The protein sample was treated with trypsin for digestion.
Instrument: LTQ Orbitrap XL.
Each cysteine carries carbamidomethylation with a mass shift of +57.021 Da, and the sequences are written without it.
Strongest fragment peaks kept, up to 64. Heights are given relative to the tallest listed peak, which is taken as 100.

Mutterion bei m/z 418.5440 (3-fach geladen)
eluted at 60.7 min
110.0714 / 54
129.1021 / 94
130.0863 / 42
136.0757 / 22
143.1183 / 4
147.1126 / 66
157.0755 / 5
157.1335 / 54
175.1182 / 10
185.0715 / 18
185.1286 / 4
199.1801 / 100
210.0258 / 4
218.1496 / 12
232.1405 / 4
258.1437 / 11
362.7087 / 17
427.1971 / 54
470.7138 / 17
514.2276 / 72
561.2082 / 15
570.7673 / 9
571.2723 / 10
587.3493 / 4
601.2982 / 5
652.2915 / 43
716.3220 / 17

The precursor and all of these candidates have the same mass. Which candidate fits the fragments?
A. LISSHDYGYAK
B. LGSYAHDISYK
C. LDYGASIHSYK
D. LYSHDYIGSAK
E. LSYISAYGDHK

A - LISSHDYGYAK.

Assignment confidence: firm, 99%
Peaks accounted for:
imm. H 110.0714
y1-H2O 129.1021
y1-NH3 130.0863
imm. Y 136.0757
y1 147.1126
a2 199.1801
y2 218.1496
y7²⁺ 427.1971
y8²⁺ 470.7138
y9²⁺ 514.2276
y10²⁺ 570.7673
y10²⁺ M+1 571.2723
y5 601.2982
y6 716.3220